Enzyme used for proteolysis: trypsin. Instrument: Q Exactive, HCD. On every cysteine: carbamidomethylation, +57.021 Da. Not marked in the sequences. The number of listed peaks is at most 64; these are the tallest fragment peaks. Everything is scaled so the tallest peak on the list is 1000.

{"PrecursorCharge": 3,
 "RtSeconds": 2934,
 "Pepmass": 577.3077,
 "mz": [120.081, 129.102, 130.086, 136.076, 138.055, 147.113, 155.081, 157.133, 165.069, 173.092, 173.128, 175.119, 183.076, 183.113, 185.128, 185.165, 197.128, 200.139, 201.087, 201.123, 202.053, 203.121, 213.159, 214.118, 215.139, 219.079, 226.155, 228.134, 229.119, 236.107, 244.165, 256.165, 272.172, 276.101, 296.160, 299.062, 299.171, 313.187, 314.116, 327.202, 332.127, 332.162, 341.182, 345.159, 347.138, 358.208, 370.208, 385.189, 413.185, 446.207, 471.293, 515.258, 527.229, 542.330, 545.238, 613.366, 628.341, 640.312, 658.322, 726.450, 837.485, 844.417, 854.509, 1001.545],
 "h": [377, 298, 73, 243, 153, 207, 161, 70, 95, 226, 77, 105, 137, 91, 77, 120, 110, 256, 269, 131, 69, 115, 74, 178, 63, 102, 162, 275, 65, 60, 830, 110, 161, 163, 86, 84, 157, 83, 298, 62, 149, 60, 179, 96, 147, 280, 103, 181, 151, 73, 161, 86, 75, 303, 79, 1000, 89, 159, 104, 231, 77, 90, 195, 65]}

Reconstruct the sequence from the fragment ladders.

Precursor record: m/z 577.3077 | charge 3+ | neutral mass 1728.901 Da.

y ladder, read from the C-terminal end, beginning with water plus a proton (19.018):
y1 147.113: +128.095 = K
y2 244.165: +97.052 = P
y3 358.208: +114.043 = N
y4 471.293: +113.085 = L/I
y5 542.330: +71.037 = A
y6 613.366: +71.036 = A
y7 726.450: +113.084 = L/I
y8 854.509: +128.059 = Q
y9 1001.545: +147.036 = M(+15.99)
Delta mass, final y ion to intact peptide (MH+): 728.36 = an unassigned stretch

We read the b series from the N-terminus, starting from a proton (1.007):
b2 201.087: +200.080 = tentatively A + E, order unknown
b3 332.127: +131.040 = M
b5 545.238: +213.111 = tentatively G + R, or N + V, order unknown
b6 658.322: +113.084 = L/I

The complement of y 1001.545 lies 71.05 from b 658.322: A

From these steps alone: (200.080 Da)M(213.111 Da)LAM(+15.99)QLAALNPK. Each L may be isoleucine.

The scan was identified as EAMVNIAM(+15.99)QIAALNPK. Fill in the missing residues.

- EA: calculated 200.080, observed 200.080
- VN: calculated 213.111, observed 213.111
Calculated mass 1728.890 Da; observed 1728.901 Da.

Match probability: 0.99
Fragment assignments:
* 613.366 = y6
* 244.165 = y2
* 542.330 = y5
* 129.102 = y1-18
* 314.116 = b3-18
* 358.208 = y3
* 228.134 = int NI
* 201.087 = b2
* 200.139 = int NI-28
* 726.450 = y7
* 173.092 = a2
* 147.113 = y1
* 854.509 = y8
* 341.182 = y3-17
* 214.118 = int VN
* 276.101 = int M(+15.99)Q
* 226.155 = y2-18
* 471.293 = y4
* 640.312 = b6-18
* 299.171 = int NIA
* 413.185 = b4-18
* 332.127 = b3
* 347.138 = int AM(+15.99)Q
* 183.076 = b2-18
* 256.165 = int IAA
* 658.322 = b6
* 370.208 = int AALN
* 219.079 = int AM(+15.99)
* 345.159 = int MVN
* 313.187 = int QIA
* 545.238 = b5
* 185.128 = int IA
* 837.485 = y8-17
* 527.229 = b5-18
* 446.207 = int NIAM(+15.99)
* 130.086 = y1-17
* 157.133 = int IA-28
* 1001.545 = y9
* 327.202 = int VNI
* 332.162 = int IAM(+15.99)